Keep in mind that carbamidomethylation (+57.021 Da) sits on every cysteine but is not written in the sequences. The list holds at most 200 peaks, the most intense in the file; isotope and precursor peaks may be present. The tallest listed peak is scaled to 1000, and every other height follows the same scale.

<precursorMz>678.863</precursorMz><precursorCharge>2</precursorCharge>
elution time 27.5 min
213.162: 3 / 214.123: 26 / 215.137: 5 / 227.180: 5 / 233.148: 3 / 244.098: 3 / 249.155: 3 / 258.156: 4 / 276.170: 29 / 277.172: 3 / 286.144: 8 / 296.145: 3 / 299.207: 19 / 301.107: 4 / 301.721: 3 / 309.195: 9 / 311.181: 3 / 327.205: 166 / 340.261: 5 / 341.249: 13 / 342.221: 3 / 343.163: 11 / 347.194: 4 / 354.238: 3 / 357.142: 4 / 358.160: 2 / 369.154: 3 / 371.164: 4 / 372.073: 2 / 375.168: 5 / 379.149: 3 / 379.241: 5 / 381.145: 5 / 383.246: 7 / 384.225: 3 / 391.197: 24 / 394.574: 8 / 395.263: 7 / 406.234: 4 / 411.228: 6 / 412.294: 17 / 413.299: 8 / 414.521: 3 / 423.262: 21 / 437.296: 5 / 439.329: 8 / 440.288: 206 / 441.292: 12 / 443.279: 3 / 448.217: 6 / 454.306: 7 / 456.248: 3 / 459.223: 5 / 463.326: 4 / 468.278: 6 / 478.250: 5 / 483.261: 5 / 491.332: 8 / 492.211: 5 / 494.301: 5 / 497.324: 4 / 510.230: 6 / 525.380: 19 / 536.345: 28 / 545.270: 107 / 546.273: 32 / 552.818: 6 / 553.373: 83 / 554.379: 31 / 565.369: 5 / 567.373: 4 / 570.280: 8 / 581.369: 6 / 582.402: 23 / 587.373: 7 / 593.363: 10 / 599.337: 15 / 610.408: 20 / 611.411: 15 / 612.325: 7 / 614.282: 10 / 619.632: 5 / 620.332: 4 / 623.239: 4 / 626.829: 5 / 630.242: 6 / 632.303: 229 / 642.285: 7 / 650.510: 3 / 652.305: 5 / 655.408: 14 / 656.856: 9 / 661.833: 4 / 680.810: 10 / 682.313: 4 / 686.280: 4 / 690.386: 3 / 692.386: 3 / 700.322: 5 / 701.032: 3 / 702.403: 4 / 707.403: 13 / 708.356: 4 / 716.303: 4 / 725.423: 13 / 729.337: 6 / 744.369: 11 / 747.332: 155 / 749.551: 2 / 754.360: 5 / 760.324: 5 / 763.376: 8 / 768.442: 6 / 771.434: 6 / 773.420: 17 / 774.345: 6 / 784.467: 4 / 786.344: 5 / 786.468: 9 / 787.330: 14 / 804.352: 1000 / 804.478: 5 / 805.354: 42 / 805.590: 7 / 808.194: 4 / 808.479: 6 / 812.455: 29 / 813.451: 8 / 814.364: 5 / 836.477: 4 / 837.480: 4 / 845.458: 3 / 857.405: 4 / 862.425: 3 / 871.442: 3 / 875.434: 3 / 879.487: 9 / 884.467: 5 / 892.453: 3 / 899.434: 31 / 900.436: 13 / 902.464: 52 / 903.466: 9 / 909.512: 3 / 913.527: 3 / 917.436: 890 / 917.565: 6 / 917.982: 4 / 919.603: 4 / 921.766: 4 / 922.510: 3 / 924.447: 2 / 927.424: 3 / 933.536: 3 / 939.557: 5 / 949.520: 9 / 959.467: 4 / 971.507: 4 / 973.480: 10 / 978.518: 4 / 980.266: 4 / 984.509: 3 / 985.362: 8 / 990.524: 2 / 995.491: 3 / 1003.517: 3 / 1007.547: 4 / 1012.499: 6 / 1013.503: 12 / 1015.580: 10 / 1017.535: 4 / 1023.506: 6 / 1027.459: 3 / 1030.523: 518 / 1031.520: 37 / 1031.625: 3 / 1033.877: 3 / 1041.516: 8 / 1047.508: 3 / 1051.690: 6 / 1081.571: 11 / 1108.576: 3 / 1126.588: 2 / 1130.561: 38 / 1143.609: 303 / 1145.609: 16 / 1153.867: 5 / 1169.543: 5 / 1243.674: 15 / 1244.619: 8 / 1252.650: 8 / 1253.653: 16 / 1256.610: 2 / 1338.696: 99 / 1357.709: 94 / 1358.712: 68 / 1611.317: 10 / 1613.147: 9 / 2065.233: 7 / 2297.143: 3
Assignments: 276.17 (y2 +TR), 391.20 (y3 +D), 448.22 (y4 +G), 545.27 (y5 +P), 632.30 (y6 +S), 747.33 (y7 +D), 804.35 (y8 +G), 917.44 (y9 +L), 459.22 (y9 2+), 1030.52 (y10 +L), 1143.61 (y11 +L), 327.21 (b3 +NVL), 440.29 (b4 +L), 553.37 (b5 +L), 725.42 (b7 +GD), 812.46 (b8 +S), 909.51 (b9 +P), 258.16 (y2-H2O), 786.34 (y8-H2O), 787.33 (y8-NH3), 899.43 (y9-H2O), 1013.50 (y10-NH3), 1126.59 (y11-NH3), 309.20 (b3-H2O), 423.26 (b4-NH3), 536.35 (b5-NH3), 593.36 (b6-NH3), 299.21 (a3), 412.29 (a4), 525.38 (a5), 213.16 (int VL), 340.26 (int LLL), 357.14 (int GDSP), 439.33 (int VLLL), 277.17 (y2 isotope), 413.30 (a4 isotope), 441.29 (b4 isotope), 546.27 (y5 isotope), 554.38 (b5 isotope), 805.35 (y8 isotope), 813.45 (b8 isotope), 900.44 (y9-H2O isotope), 1031.52 (y10 isotope)
ID: NVLLLGDSPGDTR
P(correct): 99%
Modified residues: none; Monoisotopic mass: 1355.7045 Da; Measured neutral mass: 1355.711 Da
Further peaks fit a co-eluting peptide: LNDLEDALQQAK [z=2] - 343.16 (b3), 456.25 (b4), 700.32 (b6), 773.42 (y7), 902.46 (y8), 1012.50 (b9), 1244.62 (y11)

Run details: Sample: Phytophthora nicotianae. Proteins were subjected to digestion with trypsin. Acquisition instrument: timsTOF Pro.